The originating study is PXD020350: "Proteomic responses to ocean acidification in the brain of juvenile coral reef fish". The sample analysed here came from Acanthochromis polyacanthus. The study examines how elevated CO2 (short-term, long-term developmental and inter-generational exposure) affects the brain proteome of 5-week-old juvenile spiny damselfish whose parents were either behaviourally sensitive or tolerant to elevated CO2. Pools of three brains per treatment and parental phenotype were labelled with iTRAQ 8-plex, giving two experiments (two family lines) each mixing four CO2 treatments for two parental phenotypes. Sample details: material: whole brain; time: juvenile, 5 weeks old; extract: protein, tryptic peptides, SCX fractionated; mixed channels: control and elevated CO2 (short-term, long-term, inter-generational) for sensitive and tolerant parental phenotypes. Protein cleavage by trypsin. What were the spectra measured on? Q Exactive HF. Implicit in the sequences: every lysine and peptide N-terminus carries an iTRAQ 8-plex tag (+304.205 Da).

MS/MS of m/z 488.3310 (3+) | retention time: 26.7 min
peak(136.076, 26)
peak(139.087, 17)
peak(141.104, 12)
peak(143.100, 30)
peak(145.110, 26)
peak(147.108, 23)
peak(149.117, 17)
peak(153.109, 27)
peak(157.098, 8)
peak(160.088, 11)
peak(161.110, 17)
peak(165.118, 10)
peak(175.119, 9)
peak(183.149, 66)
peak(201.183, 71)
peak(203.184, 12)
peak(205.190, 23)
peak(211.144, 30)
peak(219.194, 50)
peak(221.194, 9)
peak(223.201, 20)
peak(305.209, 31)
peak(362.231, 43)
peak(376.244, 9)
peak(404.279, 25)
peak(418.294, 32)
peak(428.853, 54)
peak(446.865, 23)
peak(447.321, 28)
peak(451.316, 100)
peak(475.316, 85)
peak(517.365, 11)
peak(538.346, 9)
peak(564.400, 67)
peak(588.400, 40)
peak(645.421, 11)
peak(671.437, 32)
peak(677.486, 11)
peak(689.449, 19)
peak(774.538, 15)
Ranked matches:
1. GLITPIIK	0.99
Mods: only the fixed ones
Elemental formula: C55[13C]14H123N15[15N]2O16
Mass error: -2.2 ppm
Matched intensity: 41%
Bond coverage: 7 of 7
Protein: Dihydrolipoamide acetyltransferase component of pyruvate dehydrogenase complex (A0A3Q1GUR3)
Location: 366-373
Species: Acanthochromis polyacanthus
Residues whose order the peaks leave open: none
Assigned peaks: {"whole tag": 305.209, "b1": 362.231, "a2": 447.321, "y1": 451.316, "b2": 475.316, "y2": 564.400, "b3": 588.400, "b4-H2O": 671.437, "y3": 677.486, "b4": 689.449, "y4": 774.538}